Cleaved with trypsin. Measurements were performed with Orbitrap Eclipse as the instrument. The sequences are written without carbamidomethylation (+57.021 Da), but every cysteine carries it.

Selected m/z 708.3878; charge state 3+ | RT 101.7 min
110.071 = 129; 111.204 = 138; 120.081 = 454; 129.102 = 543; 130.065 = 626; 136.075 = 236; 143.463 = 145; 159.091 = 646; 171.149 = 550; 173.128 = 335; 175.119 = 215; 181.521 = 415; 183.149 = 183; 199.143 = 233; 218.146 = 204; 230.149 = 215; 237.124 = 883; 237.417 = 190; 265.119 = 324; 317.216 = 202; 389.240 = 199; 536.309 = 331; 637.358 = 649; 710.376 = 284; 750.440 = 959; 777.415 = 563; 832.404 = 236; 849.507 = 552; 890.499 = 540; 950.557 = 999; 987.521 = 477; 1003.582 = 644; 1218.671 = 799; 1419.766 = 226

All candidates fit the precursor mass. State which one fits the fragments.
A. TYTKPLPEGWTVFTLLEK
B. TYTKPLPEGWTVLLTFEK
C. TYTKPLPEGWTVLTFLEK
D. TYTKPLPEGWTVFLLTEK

C. b and y ions that find a matching peak: 8 for A, 8 for B, 10 for C and 7 for D.

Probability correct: 0.99
Explained peaks: y8 at 950.557, y6 at 750.440, a2 at 237.124, y5 at 637.358, imm W at 159.091, y7 at 849.507, y1-H2O at 129.102, b9 at 987.521, imm F at 120.081, y4 at 536.309, b2 at 265.119, y12^2+ at 710.376, imm Y at 136.075, y12 at 1419.766, TK internal at 230.149, y3 at 389.240
Probable co-eluting peptide: VVSQLLTLMDGLK (2+), giving b2 at 199.143, y7 at 777.415, y8 at 890.499, y9 at 1003.582, y11 at 1218.671